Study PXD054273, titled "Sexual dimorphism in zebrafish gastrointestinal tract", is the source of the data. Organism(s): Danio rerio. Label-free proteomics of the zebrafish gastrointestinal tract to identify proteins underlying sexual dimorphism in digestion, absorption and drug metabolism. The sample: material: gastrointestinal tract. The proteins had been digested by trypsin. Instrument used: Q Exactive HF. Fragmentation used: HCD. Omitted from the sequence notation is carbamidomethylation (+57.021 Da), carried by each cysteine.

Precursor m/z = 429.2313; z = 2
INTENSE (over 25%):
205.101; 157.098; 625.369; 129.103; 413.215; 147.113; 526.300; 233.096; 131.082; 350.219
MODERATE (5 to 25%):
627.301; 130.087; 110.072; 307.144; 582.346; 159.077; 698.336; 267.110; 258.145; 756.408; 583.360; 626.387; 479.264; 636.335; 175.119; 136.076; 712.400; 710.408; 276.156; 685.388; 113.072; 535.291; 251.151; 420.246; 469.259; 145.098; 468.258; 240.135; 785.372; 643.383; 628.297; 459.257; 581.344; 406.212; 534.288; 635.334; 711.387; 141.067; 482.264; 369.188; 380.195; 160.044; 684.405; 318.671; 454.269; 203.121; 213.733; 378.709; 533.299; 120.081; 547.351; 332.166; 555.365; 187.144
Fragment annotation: 147.113 y1 +K, 276.156 y2 +E, 413.215 y3 +H, 526.300 y4 +I, 625.369 y5 +V, 756.408 y6 +M, 378.709 y6++, 233.096 b2 +TM, 332.166 b3 +V, 129.103 y1-H2O, 130.087 y1-NH3, 258.145 y2-H2O, 205.101 a2, 350.219 int VIH, 380.195 int IHE, 479.264 int VIHE, 110.072 immonium H
Interpretation: TMVIHEK, 0.99
Mods: none | Formula: C37H64N10O11S | Calculated mass: 856.4477 Da | Mass error: +0.4 ppm | Matched intensity: 48% | Backbone bonds with an ion: 6 of 6 | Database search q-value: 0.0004